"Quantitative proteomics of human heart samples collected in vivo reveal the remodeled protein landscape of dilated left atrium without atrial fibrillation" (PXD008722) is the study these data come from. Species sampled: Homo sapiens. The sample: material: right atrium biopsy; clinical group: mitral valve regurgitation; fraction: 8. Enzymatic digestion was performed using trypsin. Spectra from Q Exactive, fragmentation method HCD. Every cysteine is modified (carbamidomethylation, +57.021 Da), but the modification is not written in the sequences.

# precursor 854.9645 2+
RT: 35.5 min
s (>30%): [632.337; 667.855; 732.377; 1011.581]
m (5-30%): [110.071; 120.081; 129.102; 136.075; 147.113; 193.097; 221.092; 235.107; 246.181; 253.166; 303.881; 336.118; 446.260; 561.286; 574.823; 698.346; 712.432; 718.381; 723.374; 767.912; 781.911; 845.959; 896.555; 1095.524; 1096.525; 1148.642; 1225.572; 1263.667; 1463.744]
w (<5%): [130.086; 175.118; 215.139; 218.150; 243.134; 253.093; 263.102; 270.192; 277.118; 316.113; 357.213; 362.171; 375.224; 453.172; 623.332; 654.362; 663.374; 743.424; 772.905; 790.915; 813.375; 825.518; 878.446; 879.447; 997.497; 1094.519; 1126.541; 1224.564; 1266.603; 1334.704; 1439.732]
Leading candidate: IRLTVELADHDAEVK
Confidence: 99%
Modifications: none
Elemental formula: C74H125N21O25
Mass error: -0.6 ppm
Bonds covered: 11 of 14
From protein: Myosin-binding protein C, cardiac-type (MYBPC3, Q14896)
Protein positions: 381-395
Peaks accounted for:
- 147.11: y1
- 246.18: y2
- 375.22: y3
- 446.26: y4
- 561.29: y5
- 698.35: y6
- 813.38: y7
- 997.50: y9
- 1126.54: y10
- 1439.73: y13
- 270.19: b2
- 712.43: b6
- 825.52: b7
- 896.56: b8
- 1011.58: b9
- 1148.64: b10
- 574.82: b10++
- 1263.67: b11
- 632.34: b11++
- 1334.70: b12
- 667.86: b12++
- 1463.74: b13
- 732.38: b13++
- 781.91: b14++
- 129.10: y1-H2O
- 130.09: y1-NH3
- 357.21: y3-H2O
- 253.17: b2-NH3
- 623.33: b11-H2O++
- 723.37: b13-H2O++
- 772.91: b14-H2O++
- 845.96: prec-H2O++
- 215.14: int. LT
- 243.13: int. EL
- 253.09: int. DH
- 316.11: int. DAE
- 453.17: int. HDAE
- 110.07: immonium H